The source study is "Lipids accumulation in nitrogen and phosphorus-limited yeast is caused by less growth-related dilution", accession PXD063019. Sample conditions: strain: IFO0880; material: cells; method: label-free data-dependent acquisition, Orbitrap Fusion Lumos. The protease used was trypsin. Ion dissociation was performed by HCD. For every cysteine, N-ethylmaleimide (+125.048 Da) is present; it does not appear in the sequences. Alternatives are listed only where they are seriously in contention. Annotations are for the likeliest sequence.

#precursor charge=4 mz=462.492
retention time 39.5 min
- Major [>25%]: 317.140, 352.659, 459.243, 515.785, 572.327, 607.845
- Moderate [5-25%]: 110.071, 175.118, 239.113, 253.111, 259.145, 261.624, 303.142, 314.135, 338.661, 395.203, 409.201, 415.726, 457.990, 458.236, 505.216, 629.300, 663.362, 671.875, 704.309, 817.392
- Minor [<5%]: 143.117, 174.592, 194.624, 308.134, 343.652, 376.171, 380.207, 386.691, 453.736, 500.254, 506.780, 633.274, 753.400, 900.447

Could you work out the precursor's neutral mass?
In daltons, 1845.939, from (m/z − 1.00728) × 4.

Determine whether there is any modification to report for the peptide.
Negative.

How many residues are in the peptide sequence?
16 residues.

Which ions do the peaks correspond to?
110.071 [imm H] | 175.118 [y1] | 194.624 [y3 2+] | 239.113 [b2] | 253.111 [b4 2+] | 259.145 [y4 2+] | 308.134 [b5-H2O 2+] | 317.140 [b5 2+] | 343.652 [b6-H2O 2+] | 352.659 [b6 2+] | 376.171 [b3] | 380.207 [y6 2+] | 409.201 [b7 2+] | 415.726 [y7 2+] | 457.990 [precursor-H2O 4+] | 458.236 [precursor-NH3 4+] | 459.243 [y8 2+] | 500.254 [y4-NH3] | 505.216 [b4] | 506.780 [y9-H2O 2+] | 515.785 [y9 2+] | 572.327 [y10 2+] | 607.845 [y11 2+] | 629.300 [y5-NH3] | 633.274 [b5] | 663.362 [y12-NH3 2+] | 671.875 [y12 2+] | 704.309 [b6] | 817.392 [b7] | 900.447 [y8-NH3]

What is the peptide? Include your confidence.
HTHEQAIISAIEEGRR
P(correct): 99%
Other possibilities: none

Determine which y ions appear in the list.
y1, y3, y4, y6, y7, y8, y9, y10, y11 and y12.

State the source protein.
BY PROTMAP: gi|342321228|gb|EGU13163.1| Nucleoporin-interacting protein NIC96 [Rhodotorula glutinis ATCC 204091] (FGENESH: predicted gene_7.4, A0A0K3CFL4, Rhodotorula toruloides), residues 955 to 970; the same sequence is also encoded elsewhere (other genes: 3).